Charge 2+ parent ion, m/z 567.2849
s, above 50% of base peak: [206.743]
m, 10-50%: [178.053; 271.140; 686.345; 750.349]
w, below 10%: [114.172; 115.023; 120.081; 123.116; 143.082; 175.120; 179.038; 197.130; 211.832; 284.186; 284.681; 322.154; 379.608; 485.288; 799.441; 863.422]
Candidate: AAQIEADLM(+15.99)R
Certainty: near certain
Mass error: +0.5 ppm; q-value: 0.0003; Protein match: VapC ribonuclease PF0355 (PF0355, Q8U3V0); Position in protein: 80-89; Measured neutral mass: 1132.555 Da; Residues whose order the peaks leave open: E5-L8
Peak identities: [(686.345, "y6-CH4SO"), (271.140, "b3"), (750.349, "y6"), (322.154, "y2"), (863.422, "y7"), (143.082, "b2"), (175.120, "y1")]

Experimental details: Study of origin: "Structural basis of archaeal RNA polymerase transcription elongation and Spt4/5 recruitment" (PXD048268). organism=Pyrococcus furiosus. Sample conditions: strain: HisOnly; material: His-tag affinity eluate from cell lysate; genotype: plasmid expressing 6xHis-tag only; treatment: pulldown bait: His-tag only (control); time: 12 hours growth; medium: half-strength SME with yeast extract, peptone, pyruvate; setting: 95 °C, anaerobic. Digestion was done with trypsin. Note that the instrument was Q Exactive HF.